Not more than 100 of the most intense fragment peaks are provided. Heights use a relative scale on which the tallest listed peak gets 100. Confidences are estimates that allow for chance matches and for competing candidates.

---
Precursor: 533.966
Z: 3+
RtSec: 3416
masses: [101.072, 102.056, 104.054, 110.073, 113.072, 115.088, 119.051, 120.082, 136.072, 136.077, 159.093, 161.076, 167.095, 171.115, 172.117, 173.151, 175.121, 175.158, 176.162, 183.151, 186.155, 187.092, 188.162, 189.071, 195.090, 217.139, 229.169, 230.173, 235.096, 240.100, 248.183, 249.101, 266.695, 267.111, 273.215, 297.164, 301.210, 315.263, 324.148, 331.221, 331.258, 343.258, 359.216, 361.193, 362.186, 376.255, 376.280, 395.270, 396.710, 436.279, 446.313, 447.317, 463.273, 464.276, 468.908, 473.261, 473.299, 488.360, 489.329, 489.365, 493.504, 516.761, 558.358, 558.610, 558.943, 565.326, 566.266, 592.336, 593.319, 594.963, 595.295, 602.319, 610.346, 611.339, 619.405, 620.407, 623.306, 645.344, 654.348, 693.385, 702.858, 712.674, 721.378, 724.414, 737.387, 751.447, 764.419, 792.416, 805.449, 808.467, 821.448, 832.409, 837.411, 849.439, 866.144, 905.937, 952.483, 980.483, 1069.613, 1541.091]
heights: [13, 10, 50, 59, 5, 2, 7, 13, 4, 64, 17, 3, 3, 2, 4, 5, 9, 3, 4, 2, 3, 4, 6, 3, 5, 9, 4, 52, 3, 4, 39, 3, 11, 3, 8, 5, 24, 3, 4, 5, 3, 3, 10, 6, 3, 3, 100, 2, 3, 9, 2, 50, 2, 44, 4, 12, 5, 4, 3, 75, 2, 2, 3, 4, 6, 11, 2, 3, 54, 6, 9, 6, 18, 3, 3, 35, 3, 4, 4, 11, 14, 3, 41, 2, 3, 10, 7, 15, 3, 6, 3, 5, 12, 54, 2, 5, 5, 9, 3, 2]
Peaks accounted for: 376.280 y1 | 489.365 y2 | 620.407 y3 | 751.447 y4 | 808.467 y5 | 301.210 b1 | 464.276 b2 | 593.319 b3 | 721.378 b4 | 792.416 b5 | 849.439 b6 | 980.483 b7 | 832.409 b6-NH3 | 273.215 a1 | 436.279 a2 | 565.326 a3 | 693.385 a4 | 764.419 a5 | 821.448 a6 | 952.483 a7 | 161.076 int GM-CO | 189.071 int GM | 101.072 Q immonium | 102.056 E immonium | 104.054 M immonium | 136.077 Y immonium | 230.173 intact tag
Interpretation: [TMT6plex]-AYEQAGMMLK[TMT6plex]
P(correct): 0.99
Mods: a TMT 6/10/11-plex tag on the N-terminus and a TMT 6/10/11-plex tag on K10; Molecular formula: C65[13C]8H120N14[15N]2O19S2; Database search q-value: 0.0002; Neutral mass: 1598.876 Da; Residues whose order the peaks leave open: none

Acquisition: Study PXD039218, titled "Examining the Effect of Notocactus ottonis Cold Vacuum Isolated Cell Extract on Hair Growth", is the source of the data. Sample conditions: organism: Mus musculus; material: skin; treatment: vehicle (propylene glycol, ethanol, water); time: 1 week; fraction: 4. Digestion protease: trypsin. Instrument: Q Exactive; fragmentation: HCD.